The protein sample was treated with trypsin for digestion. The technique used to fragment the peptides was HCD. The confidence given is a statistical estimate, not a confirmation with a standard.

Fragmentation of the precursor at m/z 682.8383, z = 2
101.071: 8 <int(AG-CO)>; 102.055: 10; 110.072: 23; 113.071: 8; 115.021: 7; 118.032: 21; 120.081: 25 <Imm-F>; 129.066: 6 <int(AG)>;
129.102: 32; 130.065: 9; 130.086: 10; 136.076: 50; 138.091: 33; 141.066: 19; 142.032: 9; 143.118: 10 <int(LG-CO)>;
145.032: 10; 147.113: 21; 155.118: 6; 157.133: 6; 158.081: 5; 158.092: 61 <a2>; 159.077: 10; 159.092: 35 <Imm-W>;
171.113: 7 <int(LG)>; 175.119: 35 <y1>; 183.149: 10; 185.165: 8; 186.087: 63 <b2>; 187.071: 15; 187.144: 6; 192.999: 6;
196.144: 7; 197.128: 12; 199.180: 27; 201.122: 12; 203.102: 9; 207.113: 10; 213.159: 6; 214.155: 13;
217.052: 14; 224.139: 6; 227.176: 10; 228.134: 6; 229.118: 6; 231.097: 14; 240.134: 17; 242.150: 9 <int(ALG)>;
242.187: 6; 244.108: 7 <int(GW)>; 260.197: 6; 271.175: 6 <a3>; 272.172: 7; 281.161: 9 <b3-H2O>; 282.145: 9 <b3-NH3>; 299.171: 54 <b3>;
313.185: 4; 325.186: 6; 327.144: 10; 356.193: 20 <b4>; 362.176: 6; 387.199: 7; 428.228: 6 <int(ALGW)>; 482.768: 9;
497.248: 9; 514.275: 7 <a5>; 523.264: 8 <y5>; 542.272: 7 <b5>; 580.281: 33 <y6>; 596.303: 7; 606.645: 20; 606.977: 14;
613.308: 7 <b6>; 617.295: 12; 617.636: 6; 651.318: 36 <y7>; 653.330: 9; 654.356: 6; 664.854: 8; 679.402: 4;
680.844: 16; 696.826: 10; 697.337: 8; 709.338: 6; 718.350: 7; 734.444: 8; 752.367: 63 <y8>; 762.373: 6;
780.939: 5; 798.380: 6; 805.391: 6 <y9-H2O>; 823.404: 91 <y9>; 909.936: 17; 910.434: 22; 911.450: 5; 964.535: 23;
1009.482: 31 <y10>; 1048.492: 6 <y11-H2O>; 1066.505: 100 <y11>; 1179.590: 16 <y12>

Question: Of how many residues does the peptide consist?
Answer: Residues: 14.

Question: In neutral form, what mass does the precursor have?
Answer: 1363.662 Da, i.e. (m/z − 1.00728) × 2.

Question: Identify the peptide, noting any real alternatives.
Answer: NALGWATAGGSGFR
How sure: very strong

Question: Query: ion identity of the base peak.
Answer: The peak at m/z 1066.505 is the ion y11, which here means the last 11 residues (GWATAGGSGFR), charge 1+.

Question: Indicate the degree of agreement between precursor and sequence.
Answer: Against the calculated m/z of 682.8389, the error is -0.9 ppm.

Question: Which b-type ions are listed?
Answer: b2, b3, b4, b5 and b6.

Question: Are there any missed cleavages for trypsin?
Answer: No site was missed.